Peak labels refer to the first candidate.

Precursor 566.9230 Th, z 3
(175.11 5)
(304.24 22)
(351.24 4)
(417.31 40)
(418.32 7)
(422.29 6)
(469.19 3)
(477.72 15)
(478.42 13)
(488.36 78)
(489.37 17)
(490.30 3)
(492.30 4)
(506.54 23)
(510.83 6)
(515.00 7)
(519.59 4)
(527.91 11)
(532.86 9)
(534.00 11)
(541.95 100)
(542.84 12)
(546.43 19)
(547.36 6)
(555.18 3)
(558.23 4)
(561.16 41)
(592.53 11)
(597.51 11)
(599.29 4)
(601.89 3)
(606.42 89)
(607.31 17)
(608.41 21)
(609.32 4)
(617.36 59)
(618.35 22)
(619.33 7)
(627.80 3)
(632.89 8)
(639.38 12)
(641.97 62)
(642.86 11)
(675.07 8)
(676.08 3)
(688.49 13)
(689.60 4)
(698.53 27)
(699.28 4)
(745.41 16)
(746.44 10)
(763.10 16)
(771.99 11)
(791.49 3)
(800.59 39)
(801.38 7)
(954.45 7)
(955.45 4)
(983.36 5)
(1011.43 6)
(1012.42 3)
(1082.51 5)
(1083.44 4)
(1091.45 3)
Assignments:
175.11	y(1)
304.24	y(2)
417.31	y(3)
983.36	y(7)
492.30	y(7)²⁺
606.42	y(9)²⁺
771.99	y(12)²⁺
488.36	b(4)
641.97	b(10)²⁺
698.53	b(11)²⁺
617.36	y(5)-NH3
597.51	y(9)-H2O²⁺
632.89	b(10)-H2O²⁺
763.10	b(12)²⁺ or y(12)-H2O²⁺
561.16	prec-H2O³⁺
418.32	y(3) M+1
489.37	b(4) M+1
618.35	y(5)-NH3 M+1
Candidate: RDDTDIYWC[Carbamidomethyl]GIER
Confidence in the match: more likely than not
Measured neutral mass: 1697.747 Da

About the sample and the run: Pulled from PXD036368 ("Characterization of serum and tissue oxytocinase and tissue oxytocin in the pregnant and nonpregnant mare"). The analysed material came from Equus caballus. Protease for the digest: trypsin. Spectra were acquired on Orbitrap Fusion. The fragment scans are low resolution (about ±0.5 m/z).